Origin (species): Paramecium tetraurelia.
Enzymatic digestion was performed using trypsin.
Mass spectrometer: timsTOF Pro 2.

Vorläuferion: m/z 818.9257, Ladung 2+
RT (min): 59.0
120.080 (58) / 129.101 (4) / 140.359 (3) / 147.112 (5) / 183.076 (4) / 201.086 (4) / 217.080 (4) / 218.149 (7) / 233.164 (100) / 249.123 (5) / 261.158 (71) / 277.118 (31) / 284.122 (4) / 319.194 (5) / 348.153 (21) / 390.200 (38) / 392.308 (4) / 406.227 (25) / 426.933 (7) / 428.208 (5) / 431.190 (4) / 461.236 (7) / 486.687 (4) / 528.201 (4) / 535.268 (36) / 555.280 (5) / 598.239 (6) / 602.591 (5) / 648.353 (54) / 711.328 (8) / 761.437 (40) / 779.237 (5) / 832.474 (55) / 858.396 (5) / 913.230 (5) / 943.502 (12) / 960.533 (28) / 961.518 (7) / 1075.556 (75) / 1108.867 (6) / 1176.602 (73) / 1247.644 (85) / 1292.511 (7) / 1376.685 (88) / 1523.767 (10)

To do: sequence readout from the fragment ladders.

The precursor ion at m/z 818.9257 carries charge 2+, so its neutral mass is 1635.837 Da.

Reading the y ions from the C-terminus, with water plus a proton (19.018) as the start:
y1 147.112: +128.094 = K
y2 218.149: +71.037 = A
y3 319.194: +101.045 = T
y4 406.227: +87.033 = S
y5 535.268: +129.041 = E
y6 648.353: +113.085 = L/I
y7 761.437: +113.084 = L/I
y8 832.474: +71.037 = A
y9 960.533: +128.059 = Q
y10 1075.556: +115.023 = D
y11 1176.602: +101.046 = T
y12 1247.644: +71.042 = A
y13 1376.685: +129.041 = E
y14 1523.767: +147.082 = F
Remainder from the last y ion to MH+: 113.08 = L/I

Here is the b series, read from the N-terminus and starting from a proton (1.007):
b2 261.158: +260.151 = possibly F + L/I
b3 390.200: +129.042 = E
b4 461.236: +71.036 = A

The matched sequence, IFEATDQALLESTAK, has a theoretical mass of 1635.836 Da. The ladders do not distinguish L from I.

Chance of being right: 99%
Identified fragments:
120.080 imm(F)
129.101 y1-H2O
147.112 y1
183.076 int. EA-H2O
201.086 int. EA
217.080 int. TD
218.149 y2
233.164 a2
249.123 int. FE-CO
261.158 b2
277.118 int. FE
319.194 y3
348.153 int. FEA
390.200 b3
406.227 y4
428.208 int. DQAL
461.236 b4
535.268 y5
648.353 y6
761.437 y7
832.474 y8
858.396 b8-H2O
943.502 y9-NH3
960.533 y9
1075.556 y10
1176.602 y11
1247.644 y12
1376.685 y13
1523.767 y14